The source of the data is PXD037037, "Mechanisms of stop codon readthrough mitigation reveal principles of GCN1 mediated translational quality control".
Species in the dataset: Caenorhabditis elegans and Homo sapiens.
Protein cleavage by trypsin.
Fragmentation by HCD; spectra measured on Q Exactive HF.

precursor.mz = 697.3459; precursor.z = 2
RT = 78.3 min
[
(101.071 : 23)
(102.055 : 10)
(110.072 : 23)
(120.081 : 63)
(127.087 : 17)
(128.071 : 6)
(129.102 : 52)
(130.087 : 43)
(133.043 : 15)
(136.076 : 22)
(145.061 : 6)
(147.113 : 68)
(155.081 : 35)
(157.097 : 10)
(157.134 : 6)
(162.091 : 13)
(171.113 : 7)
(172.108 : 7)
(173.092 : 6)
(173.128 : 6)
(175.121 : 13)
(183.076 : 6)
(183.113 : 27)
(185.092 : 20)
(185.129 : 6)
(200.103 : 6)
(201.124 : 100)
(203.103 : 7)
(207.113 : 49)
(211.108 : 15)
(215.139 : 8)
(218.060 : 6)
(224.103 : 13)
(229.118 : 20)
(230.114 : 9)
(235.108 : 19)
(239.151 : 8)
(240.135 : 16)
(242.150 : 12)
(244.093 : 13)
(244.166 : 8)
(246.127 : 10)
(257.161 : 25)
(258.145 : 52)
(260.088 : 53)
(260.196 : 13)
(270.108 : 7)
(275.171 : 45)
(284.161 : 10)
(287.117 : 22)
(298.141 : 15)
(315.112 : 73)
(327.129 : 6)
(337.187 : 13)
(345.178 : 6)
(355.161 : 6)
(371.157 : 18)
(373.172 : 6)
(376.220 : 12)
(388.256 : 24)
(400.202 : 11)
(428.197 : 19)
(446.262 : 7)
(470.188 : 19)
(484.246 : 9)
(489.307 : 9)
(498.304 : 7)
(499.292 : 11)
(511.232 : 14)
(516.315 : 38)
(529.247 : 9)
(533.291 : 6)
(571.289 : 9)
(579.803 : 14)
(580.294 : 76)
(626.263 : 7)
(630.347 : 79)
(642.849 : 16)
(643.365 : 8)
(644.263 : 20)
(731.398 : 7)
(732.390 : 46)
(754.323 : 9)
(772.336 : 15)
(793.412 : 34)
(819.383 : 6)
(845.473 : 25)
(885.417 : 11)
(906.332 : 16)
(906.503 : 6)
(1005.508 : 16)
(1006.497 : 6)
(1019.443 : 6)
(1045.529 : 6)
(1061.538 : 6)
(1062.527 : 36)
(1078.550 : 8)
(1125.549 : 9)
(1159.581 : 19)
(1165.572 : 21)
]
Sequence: EVSGDIYPSGELK
Est. probability: 99%
Formula: C61H96N14O23; Calculated mass: 1392.6773 Da; Precursor error: -0.0 ppm; Backbone bonds with an ion: 10 of 12; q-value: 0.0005; Residues the ladder does not order: E1-V2, G10-E11
Annotation: 147.113 y1, 260.196 y2, 446.262 y4, 533.291 y5, 630.347 y6, 793.412 y7, 906.503 y8, 1078.550 y10, 1165.572 y11, 229.118 b2, 373.172 b4, 129.102 y1-H2O, 130.087 y1-NH3, 211.108 b2-H2O, 298.141 b3-H2O, 355.161 b4-H2O, 470.188 b5-H2O, 102.055 a1, 201.124 a2, 345.178 a4, 260.088 int(SGD), 371.157 int(PSGE), 136.076 immonium Y